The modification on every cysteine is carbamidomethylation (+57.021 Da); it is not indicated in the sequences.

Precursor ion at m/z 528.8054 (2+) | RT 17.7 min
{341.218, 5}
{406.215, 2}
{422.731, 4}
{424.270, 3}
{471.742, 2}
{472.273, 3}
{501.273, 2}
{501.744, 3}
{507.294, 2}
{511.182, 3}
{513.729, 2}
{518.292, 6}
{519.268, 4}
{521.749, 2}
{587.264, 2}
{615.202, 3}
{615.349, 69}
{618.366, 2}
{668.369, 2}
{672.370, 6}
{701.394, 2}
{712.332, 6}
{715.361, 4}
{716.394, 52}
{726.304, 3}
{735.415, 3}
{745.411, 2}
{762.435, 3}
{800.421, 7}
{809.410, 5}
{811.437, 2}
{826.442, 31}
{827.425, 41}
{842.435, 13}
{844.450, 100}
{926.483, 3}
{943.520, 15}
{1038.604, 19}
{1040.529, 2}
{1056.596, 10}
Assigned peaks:
518.292: y4
615.349: y5 +P
716.394: y6 +T
844.450: y7 +Q
422.731: y7^2+
943.520: y8 +V
341.218: b3 +LVQ
501.273: y4-17
826.442: y7-18
827.425: y7-17
926.483: y8-17
ID: LVQTPLTER [0.99]
Modified residues: none
Elemental formula: C46H81N13O15
Monoisotopic mass: 1055.5975 Da
Intensity explained: 73%
Bond coverage: 5 of 8
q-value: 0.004
Neutral mass: 1055.596 Da
Order not fixed by the main ion series: L6-R9

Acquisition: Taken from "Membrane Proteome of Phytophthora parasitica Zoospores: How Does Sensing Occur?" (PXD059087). Taxon: Phytophthora nicotianae. Conditions of this sample: material: zoospore cell body membrane fraction; time: zoospore stage; medium: V8 liquid medium, then 2% water agar for 7 days, zoospores released in water; extract: membrane-enriched (Mem-PER), SDS-PAGE gel band in-gel tryptic digest. The proteins underwent trypsin digestion. Tandem mass spectra were obtained on timsTOF Pro.